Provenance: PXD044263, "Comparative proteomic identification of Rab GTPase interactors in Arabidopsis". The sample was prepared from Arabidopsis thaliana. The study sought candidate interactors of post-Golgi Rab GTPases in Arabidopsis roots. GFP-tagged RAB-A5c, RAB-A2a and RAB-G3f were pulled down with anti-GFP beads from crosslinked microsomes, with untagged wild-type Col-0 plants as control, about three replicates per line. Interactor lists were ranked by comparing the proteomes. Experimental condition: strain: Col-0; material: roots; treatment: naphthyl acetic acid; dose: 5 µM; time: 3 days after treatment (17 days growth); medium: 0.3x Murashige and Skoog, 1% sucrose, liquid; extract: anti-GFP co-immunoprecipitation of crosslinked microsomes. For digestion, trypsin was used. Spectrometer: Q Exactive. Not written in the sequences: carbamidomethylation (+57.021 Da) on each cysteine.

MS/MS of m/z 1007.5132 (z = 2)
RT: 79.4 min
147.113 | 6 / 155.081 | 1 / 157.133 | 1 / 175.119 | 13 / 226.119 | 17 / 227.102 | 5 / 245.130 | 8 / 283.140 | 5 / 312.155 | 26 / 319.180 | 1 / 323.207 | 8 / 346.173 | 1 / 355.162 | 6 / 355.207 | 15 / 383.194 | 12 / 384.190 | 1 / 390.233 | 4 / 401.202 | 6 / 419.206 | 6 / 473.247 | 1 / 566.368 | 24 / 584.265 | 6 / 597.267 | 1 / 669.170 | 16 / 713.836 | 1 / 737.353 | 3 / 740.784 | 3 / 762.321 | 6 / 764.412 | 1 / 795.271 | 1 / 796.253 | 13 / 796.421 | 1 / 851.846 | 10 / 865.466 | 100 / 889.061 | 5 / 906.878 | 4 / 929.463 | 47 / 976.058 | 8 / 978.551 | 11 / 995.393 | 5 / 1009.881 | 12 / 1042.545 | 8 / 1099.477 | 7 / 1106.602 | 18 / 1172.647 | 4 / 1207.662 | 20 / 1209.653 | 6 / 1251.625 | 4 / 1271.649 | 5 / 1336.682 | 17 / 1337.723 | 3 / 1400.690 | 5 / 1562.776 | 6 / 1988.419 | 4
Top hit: ALFGPQETQIPLNWPM[Oxidation]R
Reliability: 0.90
Mods: oxidation on M16
Explained intensity: 43%
Bond coverage: 6 of 16
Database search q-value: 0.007
Measured neutral mass: 2013.012 Da
Identified fragments: y1 (175.119), y3 (419.206), y7 (929.463), y8 (1042.545), y10 (1271.649), y11 (1400.690), y3-64 (355.207), y7-64 (865.466), y8-64 (978.551), y9-64 (1106.602), a2 (157.133)